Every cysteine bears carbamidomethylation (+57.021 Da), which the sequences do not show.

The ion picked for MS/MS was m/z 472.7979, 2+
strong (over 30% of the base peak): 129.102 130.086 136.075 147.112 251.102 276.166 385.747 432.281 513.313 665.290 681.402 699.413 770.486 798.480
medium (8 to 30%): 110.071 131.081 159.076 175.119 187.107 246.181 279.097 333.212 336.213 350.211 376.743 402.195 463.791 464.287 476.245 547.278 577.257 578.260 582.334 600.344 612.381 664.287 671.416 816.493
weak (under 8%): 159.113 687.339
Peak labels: 147.112 y1 | 246.181 y2 | 333.212 y3 | 432.281 y4 | 513.313 b4 | 612.381 b5 | 699.413 b6 | 350.211 b6^2+ | 798.480 b7 | 129.102 y1-H2O | 130.086 y1-NH3 | 681.402 b6-H2O | 671.416 a6 | 770.486 a7 | 463.791 prec-H2O^2+ | 464.287 prec-NH3^2+ | 159.113 internal-VS-CO | 187.107 internal-VS
First choice: RKLDVSVK
Chance of being right: 0.99
Lower-ranked matches: -
Mods: none; Explained intensity: 62%; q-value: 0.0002; Protein: Extended synaptotagmin-1 (ESYT1, Q9BSJ8)

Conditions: The material is from Homo sapiens. The sample: material: right atrium biopsy; clinical group: mitral valve regurgitation; fraction: 3. The digest was prepared with trypsin. The instrument was Q Exactive, and the fragmentation method was HCD.